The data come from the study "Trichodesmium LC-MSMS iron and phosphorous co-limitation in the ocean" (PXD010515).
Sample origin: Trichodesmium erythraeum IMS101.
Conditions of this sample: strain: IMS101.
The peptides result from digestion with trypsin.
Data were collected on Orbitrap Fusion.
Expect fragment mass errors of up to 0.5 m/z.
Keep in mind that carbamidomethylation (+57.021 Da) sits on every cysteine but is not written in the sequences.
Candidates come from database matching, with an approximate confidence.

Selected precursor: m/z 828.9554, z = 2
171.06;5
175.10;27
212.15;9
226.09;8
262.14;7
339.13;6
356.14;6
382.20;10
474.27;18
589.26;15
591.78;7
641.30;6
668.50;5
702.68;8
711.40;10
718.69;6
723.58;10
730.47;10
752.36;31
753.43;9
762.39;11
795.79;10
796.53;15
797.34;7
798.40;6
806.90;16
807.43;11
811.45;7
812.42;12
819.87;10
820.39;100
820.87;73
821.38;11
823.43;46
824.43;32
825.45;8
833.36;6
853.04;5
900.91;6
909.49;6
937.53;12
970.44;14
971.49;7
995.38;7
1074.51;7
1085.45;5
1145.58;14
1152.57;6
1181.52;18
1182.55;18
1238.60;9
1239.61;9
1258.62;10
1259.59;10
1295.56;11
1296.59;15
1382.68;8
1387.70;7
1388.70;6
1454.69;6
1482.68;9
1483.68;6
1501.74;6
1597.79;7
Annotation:
- y1 +R, 175.10
- y7, 833.36
- y9 +QI, 1074.51
- y10 +A, 1145.58
- y11 +I, 1258.62
- y12 +E, 1387.70
- b6, 711.40
- b8 +IL, 937.53
- b10 +TN, 1152.57
- b13 +NSE, 1482.68
- b3-NH3, 382.20
- b7-NH3, 807.43
- a8, 909.49
- a13, 1454.69
- parent-H2O²⁺, 820.39
- parent-NH3²⁺, 820.87
- y11 iso1, 1259.59
- y12 iso1, 1388.70
ID: RLEIAQILTNNSER
Probability: 99%
Modified residues: none
Molecular formula: C69H121N23O24
Explained intensity: 39%
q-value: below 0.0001
Source protein: Phycobiliprotein ApcE (Tery_2209, Q112Y6)
Taxon: Trichodesmium erythraeum
Precursor neutral mass: 1655.896 Da